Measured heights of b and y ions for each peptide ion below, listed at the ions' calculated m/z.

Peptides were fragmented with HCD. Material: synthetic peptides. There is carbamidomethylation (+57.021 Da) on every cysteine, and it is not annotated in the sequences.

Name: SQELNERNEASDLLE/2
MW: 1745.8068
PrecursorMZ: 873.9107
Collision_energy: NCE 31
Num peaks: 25
148.060 20 y1
216.098 80 b2
261.145 75 y2
345.140 53 b3
374.229 5 y3
458.225 14 b4
550.752 18 b9++
572.267 10 b5
586.271 25 b10++
629.787 7 b11++
687.300 100 b12++
701.310 7 b6
743.842 13 b13++
857.411 11 b7
971.454 8 b8
1046.511 7 y9
1100.497 20 b9
1171.534 19 b10
1175.554 7 y10
1258.566 12 b11
1289.597 12 y11
1373.593 72 b12
1402.681 5 y12
1486.677 30 b13
1531.724 4 y13

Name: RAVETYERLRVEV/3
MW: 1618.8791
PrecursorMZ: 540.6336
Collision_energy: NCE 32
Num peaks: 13
118.086 30 y1
327.214 10 b3
386.245 60 y6++
456.257 70 b4
503.259 20 b8++
532.298 20 y8++
557.304 60 b5
582.822 100 y9++
615.382 30 y5
647.344 20 y10++
696.878 20 y11++
720.367 20 b6
732.396 70 y12++

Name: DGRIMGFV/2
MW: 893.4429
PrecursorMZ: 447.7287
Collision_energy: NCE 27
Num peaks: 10
118.086 52 y1
265.155 13 y2
315.655 2 b6++
322.176 2 y3
329.157 7 b3
389.189 2 b7++
442.241 5 b4
573.281 19 b5
630.303 73 b6
777.371 100 b7

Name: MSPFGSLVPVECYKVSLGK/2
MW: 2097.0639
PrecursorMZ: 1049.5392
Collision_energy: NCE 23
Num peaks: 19
204.134 3 y2
404.250 9 y4
463.201 1 b4
503.319 2 y5
520.222 4 b5
607.254 4 b6
720.339 16 b7
789.932 1 y14++
818.442 4 y15++
819.407 66 b8
940.503 67 y17++
947.976 4 b17++
954.508 4 y8
984.019 7 y18++
1015.528 2 b10
1083.550 4 y9
1279.672 100 y11
1378.740 13 y12
1491.824 4 y13